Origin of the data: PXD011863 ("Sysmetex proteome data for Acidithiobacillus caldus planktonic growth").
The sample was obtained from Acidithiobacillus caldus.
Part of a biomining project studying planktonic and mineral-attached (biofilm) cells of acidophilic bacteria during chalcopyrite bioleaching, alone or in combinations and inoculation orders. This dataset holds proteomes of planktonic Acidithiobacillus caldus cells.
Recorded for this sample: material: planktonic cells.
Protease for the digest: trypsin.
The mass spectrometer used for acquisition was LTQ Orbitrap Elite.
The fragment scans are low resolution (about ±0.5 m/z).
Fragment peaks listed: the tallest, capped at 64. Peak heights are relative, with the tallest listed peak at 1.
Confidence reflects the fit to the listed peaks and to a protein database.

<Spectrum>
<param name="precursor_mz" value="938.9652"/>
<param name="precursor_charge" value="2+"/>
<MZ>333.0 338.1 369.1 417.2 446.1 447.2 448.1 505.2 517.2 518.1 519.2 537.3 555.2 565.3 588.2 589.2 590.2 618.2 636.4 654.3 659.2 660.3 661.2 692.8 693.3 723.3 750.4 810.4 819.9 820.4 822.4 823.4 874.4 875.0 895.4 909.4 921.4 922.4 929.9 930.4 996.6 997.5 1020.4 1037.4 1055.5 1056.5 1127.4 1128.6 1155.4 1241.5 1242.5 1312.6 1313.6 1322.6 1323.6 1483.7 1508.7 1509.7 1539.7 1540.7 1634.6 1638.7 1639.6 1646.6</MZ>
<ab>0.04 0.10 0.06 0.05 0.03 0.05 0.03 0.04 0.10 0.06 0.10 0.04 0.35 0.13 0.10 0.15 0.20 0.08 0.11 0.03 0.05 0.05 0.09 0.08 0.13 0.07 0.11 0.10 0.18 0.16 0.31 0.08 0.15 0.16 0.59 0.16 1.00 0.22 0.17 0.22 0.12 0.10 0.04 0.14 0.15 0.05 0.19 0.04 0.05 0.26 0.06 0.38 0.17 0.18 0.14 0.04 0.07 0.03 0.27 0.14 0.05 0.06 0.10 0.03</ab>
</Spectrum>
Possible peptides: {"THVGGIANMSSPAVWHGR": 0.99}
Mods: none | Chemical formula: C81H125N27O23S | Mass error: -0.2 ppm | Share of listed intensity explained: 49% | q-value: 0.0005 | Protein match: TetH (tetH, A4ZV25) | Protein's organism: Acidithiobacillus caldus | Neutral mass: 1875.916 Da | Order not fixed by the main ion series: T1-H2, G4-I6, P12-A13, H16-R18
Marked peaks: b_3 = 338.1 | y_3 = 369.1 | y_4 = 555.2 | b_6 = 565.3 | b_7-H2O = 618.2 | b_7 = 636.4 | y_5 = 654.3 | b_8 = 750.4 | y_16^2 = 819.9 | y_7 = 822.4 | y_7 13C = 823.4 | y_8 = 909.4 | precursor-H2O^2 = 929.9 | y_9 = 996.6 | b_11-H2O = 1037.4 | b_11 = 1055.5 | b_11 13C = 1056.5 | y_10 = 1127.4 | y_11 = 1241.5 | y_11 13C = 1242.5 | y_12 = 1312.6 | y_12 13C = 1313.6 | b_14 = 1322.6 | b_14 13C = 1323.6 | b_15 = 1508.7 | b_15 13C = 1509.7 | y_15 = 1539.7 | y_15 13C = 1540.7 | y_16 = 1638.7